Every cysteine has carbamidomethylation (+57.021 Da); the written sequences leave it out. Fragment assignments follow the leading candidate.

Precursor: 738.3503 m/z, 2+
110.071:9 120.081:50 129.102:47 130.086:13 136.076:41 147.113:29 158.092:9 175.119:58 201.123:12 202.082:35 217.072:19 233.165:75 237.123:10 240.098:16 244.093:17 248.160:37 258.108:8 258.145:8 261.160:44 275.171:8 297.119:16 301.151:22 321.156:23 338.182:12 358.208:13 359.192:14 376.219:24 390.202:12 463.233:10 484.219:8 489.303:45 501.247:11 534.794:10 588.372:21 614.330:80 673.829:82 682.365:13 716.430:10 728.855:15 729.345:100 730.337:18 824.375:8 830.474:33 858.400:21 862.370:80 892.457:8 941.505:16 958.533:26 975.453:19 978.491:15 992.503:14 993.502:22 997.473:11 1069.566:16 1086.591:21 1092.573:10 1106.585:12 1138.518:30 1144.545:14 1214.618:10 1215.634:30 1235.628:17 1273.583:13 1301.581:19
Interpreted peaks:
| m/z | ion |
|---|---|
| 120.081 | immonium F |
| 136.076 | immonium Y |
| 158.092 | y1-NH3+ |
| 175.119 | y1+ |
| 297.119 | b3-H2O+ |
| 321.156 | y2-NH3+ |
| 338.182 | y2+ |
| 484.219 | y3-NH3+ |
| 501.247 | y3+ |
| 614.330 | y4+ |
| 673.829 | y10++ |
| 858.400 | y6+ |
| 862.370 | b7+ |
| 975.453 | b8+ |
| 997.473 | y7-NH3+ |
| 1138.518 | b9+ |
| 1144.545 | y8-NH3+ |
| 1273.583 | a10+ |
| 1301.581 | b10+ |
What it could be:
1) EGQFREDLYYR	0.99
Mods: none
Formula: C66H94N18O21
Calculated mass: 1474.6841 Da
Precursor mass error: +1.3 ppm
Explained intensity: 38%
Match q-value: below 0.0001
Residues whose order the peaks leave open: G2-R5, E6-D7

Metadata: The study's record names Sulfurospirillum multivorans and Sulfurospirillum cavolei NBRC 109482. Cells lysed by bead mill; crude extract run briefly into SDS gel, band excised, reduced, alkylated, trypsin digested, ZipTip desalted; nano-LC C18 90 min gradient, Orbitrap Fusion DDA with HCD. Recorded for this sample: material: cells; extract: crude extract, short SDS gel cleanup. Digestion: trypsin. Precursors were fragmented using HCD; instrument: Orbitrap Fusion.